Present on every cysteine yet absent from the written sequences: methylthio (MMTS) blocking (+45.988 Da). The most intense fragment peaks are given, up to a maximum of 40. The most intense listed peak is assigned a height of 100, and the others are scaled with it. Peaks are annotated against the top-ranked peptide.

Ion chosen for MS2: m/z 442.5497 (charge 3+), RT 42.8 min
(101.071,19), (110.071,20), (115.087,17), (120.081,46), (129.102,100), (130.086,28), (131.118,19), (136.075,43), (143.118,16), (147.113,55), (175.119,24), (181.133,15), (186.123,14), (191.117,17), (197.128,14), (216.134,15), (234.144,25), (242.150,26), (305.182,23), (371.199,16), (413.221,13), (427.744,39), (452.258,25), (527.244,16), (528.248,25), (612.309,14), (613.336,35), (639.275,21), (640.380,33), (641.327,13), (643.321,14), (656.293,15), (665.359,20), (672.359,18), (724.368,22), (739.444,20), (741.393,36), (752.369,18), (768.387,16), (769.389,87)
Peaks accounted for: y1+ at 147.11, y2+ at 234.14, y3+ at 305.18, y6+ at 665.36, y1-H2O+ at 129.10, y1-NH3+ at 130.09, a2+ at 216.13, imm. Q at 101.07, imm. F at 120.08
First choice: KN[Deamidated]DQSSNVFASK (prob. 0.70) or KNDQ[Deamidated]SSNVFASK (prob. 0.10)
These differ only in where the modification sits.
Measured neutral mass: 1324.627 Da

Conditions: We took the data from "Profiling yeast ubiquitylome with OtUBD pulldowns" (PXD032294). The sample was prepared from Saccharomyces cerevisiae. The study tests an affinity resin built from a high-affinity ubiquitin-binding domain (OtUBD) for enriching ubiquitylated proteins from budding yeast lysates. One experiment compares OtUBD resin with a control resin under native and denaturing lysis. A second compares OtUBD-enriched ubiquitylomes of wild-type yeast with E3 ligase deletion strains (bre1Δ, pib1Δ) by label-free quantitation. Sample details: material: whole cell lysate, affinity pulldown eluate; medium: YPD; time: mid-exponential phase. The digestion used trypsin. Source instrument: Q Exactive.